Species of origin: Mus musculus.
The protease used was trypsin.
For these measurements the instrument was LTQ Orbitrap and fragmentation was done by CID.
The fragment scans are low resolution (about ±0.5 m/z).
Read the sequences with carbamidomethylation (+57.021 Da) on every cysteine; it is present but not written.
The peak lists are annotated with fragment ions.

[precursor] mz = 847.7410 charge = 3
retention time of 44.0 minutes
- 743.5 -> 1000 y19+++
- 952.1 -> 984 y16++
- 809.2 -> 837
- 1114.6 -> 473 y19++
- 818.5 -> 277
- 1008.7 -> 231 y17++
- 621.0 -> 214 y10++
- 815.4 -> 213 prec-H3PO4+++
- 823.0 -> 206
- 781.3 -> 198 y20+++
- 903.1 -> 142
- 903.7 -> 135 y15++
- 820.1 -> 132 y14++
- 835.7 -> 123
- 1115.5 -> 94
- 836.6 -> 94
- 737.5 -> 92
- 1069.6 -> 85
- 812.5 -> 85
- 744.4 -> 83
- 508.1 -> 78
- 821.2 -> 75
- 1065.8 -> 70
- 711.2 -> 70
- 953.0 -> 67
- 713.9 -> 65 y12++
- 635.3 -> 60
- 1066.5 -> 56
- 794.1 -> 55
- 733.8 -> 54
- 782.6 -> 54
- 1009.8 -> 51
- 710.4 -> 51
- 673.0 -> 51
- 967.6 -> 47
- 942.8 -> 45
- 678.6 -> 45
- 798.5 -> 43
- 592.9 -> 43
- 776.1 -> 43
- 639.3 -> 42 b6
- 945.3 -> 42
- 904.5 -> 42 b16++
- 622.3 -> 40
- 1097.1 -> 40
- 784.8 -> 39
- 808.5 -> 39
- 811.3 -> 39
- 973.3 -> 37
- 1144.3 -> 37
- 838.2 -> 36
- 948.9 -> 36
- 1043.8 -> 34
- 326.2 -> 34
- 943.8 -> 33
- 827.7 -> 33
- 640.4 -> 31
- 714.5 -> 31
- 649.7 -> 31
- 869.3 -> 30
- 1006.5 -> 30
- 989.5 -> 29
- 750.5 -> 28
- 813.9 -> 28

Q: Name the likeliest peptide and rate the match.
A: EALPDLPS[+79.9663]PDADHKLQVQTVCK
How sure: near certain, 98%

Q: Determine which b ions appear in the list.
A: b6 and b16.

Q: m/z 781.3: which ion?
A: The peak at m/z 781.3 comes from y20+++, that is, the last 20 residues (LPDLPSPDADHKLQVQTVCK), charge 3+.

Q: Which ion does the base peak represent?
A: You are looking at y19+++ at m/z 743.5, which corresponds to the last 19 residues (PDLPSPDADHKLQVQTVCK), charge 3+.